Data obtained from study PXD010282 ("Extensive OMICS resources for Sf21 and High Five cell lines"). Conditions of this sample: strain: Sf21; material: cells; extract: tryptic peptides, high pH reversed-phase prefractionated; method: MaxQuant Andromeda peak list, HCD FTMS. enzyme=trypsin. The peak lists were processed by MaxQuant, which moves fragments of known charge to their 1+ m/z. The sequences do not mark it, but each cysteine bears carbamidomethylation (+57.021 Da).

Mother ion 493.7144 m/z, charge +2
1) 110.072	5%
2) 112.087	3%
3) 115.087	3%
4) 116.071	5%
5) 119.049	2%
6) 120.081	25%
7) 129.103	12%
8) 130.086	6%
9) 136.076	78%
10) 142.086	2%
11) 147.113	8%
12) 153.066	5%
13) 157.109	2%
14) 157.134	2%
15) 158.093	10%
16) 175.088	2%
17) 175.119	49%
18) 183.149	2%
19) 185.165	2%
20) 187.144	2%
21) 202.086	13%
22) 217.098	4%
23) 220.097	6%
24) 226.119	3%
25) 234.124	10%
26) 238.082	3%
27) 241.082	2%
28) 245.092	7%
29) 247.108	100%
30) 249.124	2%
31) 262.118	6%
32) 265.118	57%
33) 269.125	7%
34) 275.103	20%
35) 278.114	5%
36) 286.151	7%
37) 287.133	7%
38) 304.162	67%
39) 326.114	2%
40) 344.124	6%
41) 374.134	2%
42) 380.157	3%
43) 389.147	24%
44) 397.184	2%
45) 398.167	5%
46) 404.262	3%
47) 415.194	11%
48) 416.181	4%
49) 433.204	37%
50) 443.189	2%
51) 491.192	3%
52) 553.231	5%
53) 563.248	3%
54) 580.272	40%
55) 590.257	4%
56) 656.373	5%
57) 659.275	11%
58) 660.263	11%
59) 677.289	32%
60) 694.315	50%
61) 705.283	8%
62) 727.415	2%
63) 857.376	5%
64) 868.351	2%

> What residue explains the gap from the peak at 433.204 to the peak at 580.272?
The residue mass of phenylalanine (F) is 147.068, which matches the gap of 147.068.

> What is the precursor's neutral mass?
985.414 Da, calculated as (m/z − 1.00728) × 2.

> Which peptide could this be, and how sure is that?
{"EYNFEER": "high"}

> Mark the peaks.
imm. R-NH3	112.087
imm. F	120.081
imm. Y	136.076
y1-H2O	157.109
y1-NH3	158.093
y1	175.119
int NF-CO	234.124
int NF	262.118
a2	265.118
b2-H2O	275.103
int YN	278.114
y2-H2O	286.151
y2-NH3	287.133
y2	304.162
b3-H2O	389.147
y3-H2O	415.194
y3-NH3	416.181
y3	433.204
y4-NH3	563.248
y4	580.272
y5-NH3	677.289
y5	694.315
y6	857.376

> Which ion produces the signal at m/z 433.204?
The peak at m/z 433.204 is the ion y3, which here means the last 3 residues (EER), charge 1+.

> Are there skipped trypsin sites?
No.